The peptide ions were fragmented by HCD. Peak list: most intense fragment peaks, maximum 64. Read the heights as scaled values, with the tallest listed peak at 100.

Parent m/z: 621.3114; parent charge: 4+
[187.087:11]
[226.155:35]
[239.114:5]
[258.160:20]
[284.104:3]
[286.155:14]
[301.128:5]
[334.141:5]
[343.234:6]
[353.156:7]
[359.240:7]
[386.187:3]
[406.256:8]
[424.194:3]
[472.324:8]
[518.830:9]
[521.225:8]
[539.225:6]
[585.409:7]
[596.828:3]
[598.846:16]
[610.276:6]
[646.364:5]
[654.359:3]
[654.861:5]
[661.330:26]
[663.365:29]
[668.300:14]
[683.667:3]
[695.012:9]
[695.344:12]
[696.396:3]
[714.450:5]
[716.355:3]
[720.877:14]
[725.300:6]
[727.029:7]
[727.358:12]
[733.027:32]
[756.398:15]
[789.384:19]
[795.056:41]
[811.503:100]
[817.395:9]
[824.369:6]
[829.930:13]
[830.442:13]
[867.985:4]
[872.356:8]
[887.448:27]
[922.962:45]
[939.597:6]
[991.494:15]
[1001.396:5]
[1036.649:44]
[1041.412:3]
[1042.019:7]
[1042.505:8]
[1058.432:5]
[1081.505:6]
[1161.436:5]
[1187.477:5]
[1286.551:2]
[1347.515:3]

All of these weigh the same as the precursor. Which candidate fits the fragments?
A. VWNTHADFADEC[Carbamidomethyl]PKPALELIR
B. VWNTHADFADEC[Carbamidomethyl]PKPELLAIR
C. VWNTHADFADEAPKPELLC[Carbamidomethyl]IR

Selected: B, VWNTHADFADEC[Carbamidomethyl]PKPELLAIR. Matched b and y ions: 22 for A, 25 for B and 16 for C.

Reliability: 99%
Assignments:
mz,ion
811.503,y7
922.962,y16(2+)
1036.649,y9
795.056,y20(3+)
226.155,int(PK)
733.027,y19(3+)
663.365,y11(2+)
887.448,y15(2+)
661.330,y17(3+)
258.160,a2
598.846,y10(2+)
991.494,y17(2+)
756.398,y13(2+)
286.155,b2
720.877,y12(2+)
829.930,y14(2+)
695.344,y18(3+) isotope
518.830,y9(2+)
695.012,y18(3+)
472.324,y4
406.256,y7(2+)
585.409,y5
1042.019,y18(2+)
359.240,y3
353.156,int(NTH)
824.369,b7
939.597,y8
239.114,int(TH)
301.128,int(WN)
334.141,int(ADF)
714.450,y6
424.194,int(NTHA)
654.359,y11-18(2+)
386.187,int(C[Carbamidomethyl]PK)
1286.551,b11